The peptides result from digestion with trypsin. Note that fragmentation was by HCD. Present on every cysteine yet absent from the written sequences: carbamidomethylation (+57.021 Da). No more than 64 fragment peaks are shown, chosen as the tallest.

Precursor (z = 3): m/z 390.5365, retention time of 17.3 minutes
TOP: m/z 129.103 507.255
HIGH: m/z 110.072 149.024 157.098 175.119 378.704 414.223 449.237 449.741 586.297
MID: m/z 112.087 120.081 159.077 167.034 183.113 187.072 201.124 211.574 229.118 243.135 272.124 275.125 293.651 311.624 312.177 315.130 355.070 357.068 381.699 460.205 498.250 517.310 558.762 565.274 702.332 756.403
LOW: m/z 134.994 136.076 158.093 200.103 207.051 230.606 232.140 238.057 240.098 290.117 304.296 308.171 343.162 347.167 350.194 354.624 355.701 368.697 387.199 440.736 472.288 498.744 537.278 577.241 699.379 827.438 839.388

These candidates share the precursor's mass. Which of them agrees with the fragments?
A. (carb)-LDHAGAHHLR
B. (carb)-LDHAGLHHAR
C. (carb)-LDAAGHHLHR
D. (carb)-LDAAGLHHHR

Chosen: D ((carb)-LDAAGLHHHR). b and y ions matched: 6 for A, 6 for B, 14 for C and 17 for D.

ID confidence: firm, 99%
Fragment assignments:
* 110.072 = immonium H
* 112.087 = immonium R-NH3
* 129.103 = a1
* 157.098 = b1
* 158.093 = y1-NH3
* 159.077 = int(DA-CO)
* 175.119 = y1
* 187.072 = int(DA)
* 200.103 = int(AAG)
* 272.124 = b2
* 275.125 = int(HH)
* 293.651 = y4(2+)
* 308.171 = int(GLH)
* 312.177 = y2
* 315.130 = int(DAAG)
* 343.162 = b3
* 350.194 = y5(2+)
* 378.704 = y6(2+)
* 414.223 = y7(2+)
* 449.237 = y3
* 449.741 = y8(2+)
* 498.250 = b9(2+)
* 498.744 = y9-NH3(2+)
* 507.255 = y9(2+)
* 586.297 = y4
* 699.379 = y5
* 756.403 = y6
* 827.438 = y7